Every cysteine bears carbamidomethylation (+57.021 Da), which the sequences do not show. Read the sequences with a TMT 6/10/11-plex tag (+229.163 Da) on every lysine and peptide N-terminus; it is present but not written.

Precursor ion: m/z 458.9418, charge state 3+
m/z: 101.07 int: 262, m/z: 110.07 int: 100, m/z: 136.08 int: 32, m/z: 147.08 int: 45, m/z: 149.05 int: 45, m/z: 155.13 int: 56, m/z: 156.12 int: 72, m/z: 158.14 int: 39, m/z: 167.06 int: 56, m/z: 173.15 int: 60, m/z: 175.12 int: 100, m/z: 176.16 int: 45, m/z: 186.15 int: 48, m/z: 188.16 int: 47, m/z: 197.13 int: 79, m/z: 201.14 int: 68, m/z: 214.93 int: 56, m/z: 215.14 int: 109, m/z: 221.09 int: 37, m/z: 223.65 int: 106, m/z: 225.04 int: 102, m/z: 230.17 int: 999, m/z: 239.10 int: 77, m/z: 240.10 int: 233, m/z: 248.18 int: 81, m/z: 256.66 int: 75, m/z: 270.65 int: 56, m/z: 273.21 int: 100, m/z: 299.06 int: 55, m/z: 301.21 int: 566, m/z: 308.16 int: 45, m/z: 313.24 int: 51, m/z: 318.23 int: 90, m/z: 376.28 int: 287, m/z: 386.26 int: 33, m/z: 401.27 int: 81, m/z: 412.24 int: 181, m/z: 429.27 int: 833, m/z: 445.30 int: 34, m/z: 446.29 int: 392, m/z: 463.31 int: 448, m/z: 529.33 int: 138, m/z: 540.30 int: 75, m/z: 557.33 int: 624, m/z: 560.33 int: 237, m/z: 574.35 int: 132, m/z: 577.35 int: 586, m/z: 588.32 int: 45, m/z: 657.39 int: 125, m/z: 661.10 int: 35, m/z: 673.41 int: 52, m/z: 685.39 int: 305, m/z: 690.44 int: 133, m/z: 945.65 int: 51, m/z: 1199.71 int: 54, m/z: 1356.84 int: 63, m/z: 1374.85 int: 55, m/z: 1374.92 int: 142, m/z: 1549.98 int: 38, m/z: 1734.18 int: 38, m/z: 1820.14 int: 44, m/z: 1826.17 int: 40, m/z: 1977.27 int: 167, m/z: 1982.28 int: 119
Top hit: AQQQLNSK, 0.99
Modifications: only the fixed ones; Precursor error: +0.2 ppm; Share of listed intensity explained: 63%; Residues the ladder does not order: none
Peak labels:
m/z: 101.07 int: 262 ion: imm Q, m/z: 110.07 int: 100 ion: ?, m/z: 136.08 int: 32 ion: ?, m/z: 147.08 int: 45 ion: ?, m/z: 149.05 int: 45 ion: ?, m/z: 155.13 int: 56 ion: ?, m/z: 156.12 int: 72 ion: ?, m/z: 158.14 int: 39 ion: ?, m/z: 167.06 int: 56 ion: ?, m/z: 173.15 int: 60 ion: ?, m/z: 175.12 int: 100 ion: ?, m/z: 176.16 int: 45 ion: ?, m/z: 186.15 int: 48 ion: ?, m/z: 188.16 int: 47 ion: ?, m/z: 197.13 int: 79 ion: ?, m/z: 201.14 int: 68 ion: ?, m/z: 214.93 int: 56 ion: ?, m/z: 215.14 int: 109 ion: ?, m/z: 221.09 int: 37 ion: ?, m/z: 223.65 int: 106 ion: ?, m/z: 225.04 int: 102 ion: ?, m/z: 230.17 int: 999 ion: cleaved tag, m/z: 239.10 int: 77 ion: ?, m/z: 240.10 int: 233 ion: ?, m/z: 248.18 int: 81 ion: ?, m/z: 256.66 int: 75 ion: ?, m/z: 270.65 int: 56 ion: ?, m/z: 273.21 int: 100 ion: a1, m/z: 299.06 int: 55 ion: ?, m/z: 301.21 int: 566 ion: b1, m/z: 308.16 int: 45 ion: ?, m/z: 313.24 int: 51 ion: ?, m/z: 318.23 int: 90 ion: ?, m/z: 376.28 int: 287 ion: y1, m/z: 386.26 int: 33 ion: ?, m/z: 401.27 int: 81 ion: a2, m/z: 412.24 int: 181 ion: b2-NH3, m/z: 429.27 int: 833 ion: b2, m/z: 445.30 int: 34 ion: y2-H2O, m/z: 446.29 int: 392 ion: ?, m/z: 463.31 int: 448 ion: y2, m/z: 529.33 int: 138 ion: a3, m/z: 540.30 int: 75 ion: b3-NH3, m/z: 557.33 int: 624 ion: b3, m/z: 560.33 int: 237 ion: y3-NH3, m/z: 574.35 int: 132 ion: ?, m/z: 577.35 int: 586 ion: y3, m/z: 588.32 int: 45 ion: ?, m/z: 657.39 int: 125 ion: a4, m/z: 661.10 int: 35 ion: ?, m/z: 673.41 int: 52 ion: y4-NH3, m/z: 685.39 int: 305 ion: b4, m/z: 690.44 int: 133 ion: y4, m/z: 945.65 int: 51 ion: ?, m/z: 1199.71 int: 54 ion: ?, m/z: 1356.84 int: 63 ion: ?, m/z: 1374.85 int: 55 ion: ?, m/z: 1374.92 int: 142 ion: ?, m/z: 1549.98 int: 38 ion: ?, m/z: 1734.18 int: 38 ion: ?, m/z: 1820.14 int: 44 ion: ?, m/z: 1826.17 int: 40 ion: ?, m/z: 1977.27 int: 167 ion: ?, m/z: 1982.28 int: 119 ion: ?

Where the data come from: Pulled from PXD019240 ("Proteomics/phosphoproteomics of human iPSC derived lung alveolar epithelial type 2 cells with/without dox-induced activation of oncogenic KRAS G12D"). The sample is from Homo sapiens. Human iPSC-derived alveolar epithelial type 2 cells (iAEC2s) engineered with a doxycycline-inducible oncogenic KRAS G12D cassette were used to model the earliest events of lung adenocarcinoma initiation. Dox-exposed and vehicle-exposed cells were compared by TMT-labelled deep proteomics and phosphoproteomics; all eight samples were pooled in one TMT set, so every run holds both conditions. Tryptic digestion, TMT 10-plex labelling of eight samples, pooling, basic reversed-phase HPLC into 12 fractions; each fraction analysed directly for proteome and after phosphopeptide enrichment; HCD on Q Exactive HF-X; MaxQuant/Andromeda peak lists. Conditions of this sample: strain: iPSC line with NKX2-1 GFP and SFTPC tdTomato reporters; material: iPSC-derived alveolar epithelial type 2 cells; genotype: doxycycline-inducible KRAS G12D in AAVS1; extract: whole proteome; tmt mix: doxycycline vs vehicle. The protein sample was treated with trypsin for digestion. The instrument in this experiment was Q Exactive HF-X. Multiply charged fragments may be listed at their singly charged m/z, since the data were charge-deconvoluted.